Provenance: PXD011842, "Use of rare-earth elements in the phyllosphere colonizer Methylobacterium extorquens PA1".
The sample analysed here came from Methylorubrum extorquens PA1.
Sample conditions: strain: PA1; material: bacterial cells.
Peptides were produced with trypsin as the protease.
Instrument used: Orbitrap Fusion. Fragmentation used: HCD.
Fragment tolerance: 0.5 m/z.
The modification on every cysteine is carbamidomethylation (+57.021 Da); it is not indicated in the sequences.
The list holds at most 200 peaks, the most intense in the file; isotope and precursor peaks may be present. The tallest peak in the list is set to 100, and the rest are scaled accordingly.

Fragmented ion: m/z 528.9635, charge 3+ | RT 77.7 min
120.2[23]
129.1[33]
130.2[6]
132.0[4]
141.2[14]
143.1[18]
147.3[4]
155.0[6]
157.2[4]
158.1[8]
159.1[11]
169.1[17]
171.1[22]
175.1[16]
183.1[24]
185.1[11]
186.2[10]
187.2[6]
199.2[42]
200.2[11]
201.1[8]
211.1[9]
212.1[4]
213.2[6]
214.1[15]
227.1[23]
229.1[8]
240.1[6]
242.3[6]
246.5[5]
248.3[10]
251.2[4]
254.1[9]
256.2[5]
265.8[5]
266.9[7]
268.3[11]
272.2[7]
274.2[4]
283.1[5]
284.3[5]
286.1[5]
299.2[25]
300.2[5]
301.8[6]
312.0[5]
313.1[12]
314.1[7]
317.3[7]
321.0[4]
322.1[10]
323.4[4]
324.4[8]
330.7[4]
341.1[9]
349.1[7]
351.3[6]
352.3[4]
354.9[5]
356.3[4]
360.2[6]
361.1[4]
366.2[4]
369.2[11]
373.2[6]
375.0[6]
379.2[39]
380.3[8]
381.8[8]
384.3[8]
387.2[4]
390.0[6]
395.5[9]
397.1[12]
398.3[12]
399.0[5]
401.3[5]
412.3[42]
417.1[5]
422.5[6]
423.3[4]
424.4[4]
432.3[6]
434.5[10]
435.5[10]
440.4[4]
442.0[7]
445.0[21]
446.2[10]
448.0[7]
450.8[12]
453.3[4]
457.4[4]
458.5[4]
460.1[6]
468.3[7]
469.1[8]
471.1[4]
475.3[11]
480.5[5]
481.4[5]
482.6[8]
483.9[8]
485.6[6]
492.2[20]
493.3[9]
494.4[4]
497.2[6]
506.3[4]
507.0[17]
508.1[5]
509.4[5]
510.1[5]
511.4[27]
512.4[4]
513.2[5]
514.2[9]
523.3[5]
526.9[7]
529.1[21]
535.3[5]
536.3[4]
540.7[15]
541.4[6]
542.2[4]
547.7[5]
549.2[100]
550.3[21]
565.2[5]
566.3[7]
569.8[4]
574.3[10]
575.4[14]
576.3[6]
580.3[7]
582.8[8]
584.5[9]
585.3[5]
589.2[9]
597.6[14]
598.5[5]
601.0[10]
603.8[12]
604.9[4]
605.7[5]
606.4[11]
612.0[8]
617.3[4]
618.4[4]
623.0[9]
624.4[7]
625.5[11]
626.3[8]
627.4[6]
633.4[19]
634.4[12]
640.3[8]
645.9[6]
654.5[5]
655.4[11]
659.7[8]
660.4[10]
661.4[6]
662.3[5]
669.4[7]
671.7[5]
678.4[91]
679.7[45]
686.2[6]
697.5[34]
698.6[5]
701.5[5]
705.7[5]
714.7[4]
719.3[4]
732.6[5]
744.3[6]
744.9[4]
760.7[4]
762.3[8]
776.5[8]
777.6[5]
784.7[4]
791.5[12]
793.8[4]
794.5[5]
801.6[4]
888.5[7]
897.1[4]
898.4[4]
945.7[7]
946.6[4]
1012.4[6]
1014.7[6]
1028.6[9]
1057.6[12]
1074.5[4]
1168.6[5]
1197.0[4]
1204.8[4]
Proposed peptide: VAQIVEGPIEGLGFR
Conf.: near certain, 99%
Theoretical neutral mass: 1583.8671 Da
Precursor error: +1.0 ppm
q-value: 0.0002
Taxon: Methylorubrum extorquens
Order not fixed by the main ion series: V1-A2, G11-L12
Fragment matches: [(120.2, "Imm-F"), (143.1, "a2"), (171.1, "b2"), (175.1, "y1"), (299.2, "b3"), (322.1, "y2"), (379.2, "y3"), (380.3, "y3 isotope"), (412.3, "b4"), (445.0, "y8 2+"), (475.3, "y4-NH3"), (511.4, "b5"), (512.4, "b5 isotope"), (549.2, "y5"), (550.3, "y5 isotope"), (603.8, "b12 2+"), (640.3, "b6"), (678.4, "y6"), (791.5, "y7"), (794.5, "b8"), (888.5, "y8"), (1057.6, "y10-NH3"), (1074.5, "y10")]